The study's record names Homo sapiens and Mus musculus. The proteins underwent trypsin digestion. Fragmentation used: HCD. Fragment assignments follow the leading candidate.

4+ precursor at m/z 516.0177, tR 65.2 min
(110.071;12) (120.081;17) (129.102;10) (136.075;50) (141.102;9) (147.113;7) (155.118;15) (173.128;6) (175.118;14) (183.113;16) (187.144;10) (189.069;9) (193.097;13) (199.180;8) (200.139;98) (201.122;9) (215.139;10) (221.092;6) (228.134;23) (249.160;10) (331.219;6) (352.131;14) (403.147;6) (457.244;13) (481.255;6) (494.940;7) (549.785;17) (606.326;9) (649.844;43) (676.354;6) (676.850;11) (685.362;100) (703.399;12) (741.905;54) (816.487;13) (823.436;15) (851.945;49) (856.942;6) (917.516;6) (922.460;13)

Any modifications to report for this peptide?
No, none.

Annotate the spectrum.
175.118 -> y_1, 331.219 -> y_2, 481.255 -> y_8++, 549.785 -> y_9++, 606.326 -> y_10++, 649.844 -> y_11++, 685.362 -> y_12++, 457.244 -> y_12+++, 741.905 -> y_13++, 494.940 -> y_13+++, 823.436 -> y_14++, 851.945 -> y_15++, 228.134 -> b_2, 676.354 -> y_12-H2O++, 676.850 -> y_12-NH3++, 200.139 -> a_2, 173.128 -> SL-CO internal, 183.113 -> SL-H2O internal, 189.069 -> MG internal, 193.097 -> GY-CO internal, 201.122 -> SL internal, 221.092 -> GY internal, 352.131 -> MGY internal, 110.071 -> imm. H, 136.075 -> imm. Y

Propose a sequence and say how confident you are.
NIMGYIASLHELASTERR [very high, 99%]

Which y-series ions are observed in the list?
y1, y2, y8, y9, y10, y11, y12, y13, y14 and y15.

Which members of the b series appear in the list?
b2.

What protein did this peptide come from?
Alsin (Als2, Q920R0, Mus musculus), residues 681 to 698.

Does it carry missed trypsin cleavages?
The number of missed sites is 1: after R17.